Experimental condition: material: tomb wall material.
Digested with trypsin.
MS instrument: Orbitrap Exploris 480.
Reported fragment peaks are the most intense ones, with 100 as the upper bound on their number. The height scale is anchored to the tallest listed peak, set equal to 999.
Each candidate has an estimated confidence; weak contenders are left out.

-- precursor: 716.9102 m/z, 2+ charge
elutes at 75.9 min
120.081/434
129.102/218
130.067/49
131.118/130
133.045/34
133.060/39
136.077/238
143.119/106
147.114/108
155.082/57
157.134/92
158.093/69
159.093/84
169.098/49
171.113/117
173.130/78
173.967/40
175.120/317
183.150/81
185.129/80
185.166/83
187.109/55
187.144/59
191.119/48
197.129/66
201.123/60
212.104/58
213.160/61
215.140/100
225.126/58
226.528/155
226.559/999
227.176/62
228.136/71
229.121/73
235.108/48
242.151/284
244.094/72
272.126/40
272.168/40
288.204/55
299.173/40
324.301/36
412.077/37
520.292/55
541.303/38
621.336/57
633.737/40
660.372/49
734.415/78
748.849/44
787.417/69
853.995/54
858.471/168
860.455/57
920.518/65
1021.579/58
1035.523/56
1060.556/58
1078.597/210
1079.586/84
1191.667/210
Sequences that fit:
1. IQLGTSVLTPTFR: very strong, 99%
Calculated monoisotopic mass: 1431.8086 Da; Precursor error: -1.9 ppm; Bond coverage: 9 of 12; Measured neutral mass: 1431.806 Da; Order not fixed by the main ion series: S6-V7, P10-F12
Assignments: 175.120 y1+, 520.292 y4+, 621.336 y5+, 734.415 y6+, 920.518 y8+, 1021.579 y9+, 1078.597 y10+, 1191.667 y11+, 660.372 y12++, 242.151 b2+, 158.093 y1-NH3+, 225.126 b2-NH3+, 299.173 int(QLG), 120.081 imm F